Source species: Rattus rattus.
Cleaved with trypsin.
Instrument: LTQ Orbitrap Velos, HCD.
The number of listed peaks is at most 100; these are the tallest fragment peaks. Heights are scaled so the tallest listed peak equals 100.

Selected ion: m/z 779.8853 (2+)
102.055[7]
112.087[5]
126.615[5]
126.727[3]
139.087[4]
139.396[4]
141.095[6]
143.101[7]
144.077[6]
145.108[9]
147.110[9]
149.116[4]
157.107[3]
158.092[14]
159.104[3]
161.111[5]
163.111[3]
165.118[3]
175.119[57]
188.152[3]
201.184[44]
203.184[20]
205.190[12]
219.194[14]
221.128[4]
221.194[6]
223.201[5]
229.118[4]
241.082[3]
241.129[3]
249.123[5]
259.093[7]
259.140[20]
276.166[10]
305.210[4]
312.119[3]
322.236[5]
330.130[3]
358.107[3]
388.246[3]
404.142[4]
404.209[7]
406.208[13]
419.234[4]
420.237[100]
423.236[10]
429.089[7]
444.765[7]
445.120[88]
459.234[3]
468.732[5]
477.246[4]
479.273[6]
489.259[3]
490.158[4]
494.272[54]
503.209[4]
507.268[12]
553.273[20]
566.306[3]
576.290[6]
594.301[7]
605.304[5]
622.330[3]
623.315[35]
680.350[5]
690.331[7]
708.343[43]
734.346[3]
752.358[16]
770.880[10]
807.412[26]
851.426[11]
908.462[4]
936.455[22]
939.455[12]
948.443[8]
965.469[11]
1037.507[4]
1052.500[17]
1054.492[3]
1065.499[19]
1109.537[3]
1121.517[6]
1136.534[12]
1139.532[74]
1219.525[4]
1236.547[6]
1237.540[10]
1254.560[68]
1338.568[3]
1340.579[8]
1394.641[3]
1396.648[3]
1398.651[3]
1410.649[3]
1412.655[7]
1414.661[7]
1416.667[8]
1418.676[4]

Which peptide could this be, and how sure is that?
(+304.21)-DSSNVEEAFTR
Probability correct: 99%
Not ruled out: -

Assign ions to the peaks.
- 420.24: b1
- 1139.53: y10
- 175.12: y1
- 494.27: y4
- 708.34: b4
- 623.32: y5
- 807.41: b5
- 936.46: b6
- 259.14: y2-NH3
- 1065.50: b7
- 1052.50: y9
- 752.36: y6
- 158.09: y1-NH3
- 406.21: y3-NH3
- 507.27: b2
- 1136.53: b8
- 965.47: y8
- 851.43: y7
- 276.17: y2
- 423.24: y3
- 770.88: parent-H2O++
- 948.44: y8-NH3
- 594.30: b3
- 690.33: b4-H2O
- 259.09: internal EE
- 102.06: immonium E
- 1121.52: y10-H2O
- 479.27: a2
- 576.29: b3-H2O
- 605.30: y5-H2O
- 112.09: immonium R-NH3
- 249.12: internal FT
- 680.35: a4
- 477.25: y4-NH3
- 305.21: intact tag
- 221.13: internal FT-CO
- 229.12: internal VE
- 908.46: a6
- 1037.51: a7
- 566.31: a3
- 330.13: internal EEA
- 489.26: b2-H2O
- 312.12: internal EEA-H2O
- 157.11: y1-H2O
- 241.08: internal EE-H2O
- 734.35: y6-H2O

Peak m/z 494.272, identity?
mz=494.272; ion=y4; description=the last 4 residues (AFTR), charge 1+

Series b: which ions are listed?
b1, b2, b3, b4, b5, b6, b7 and b8.

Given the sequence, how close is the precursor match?
The error is -1.1 ppm relative to the theoretical m/z of 779.8862.

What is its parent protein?
Ras-related protein Rab-43 (Rab43, Q53B90, Rattus norvegicus), residues 163 to 173 (not unique: other genes encoding it, 1).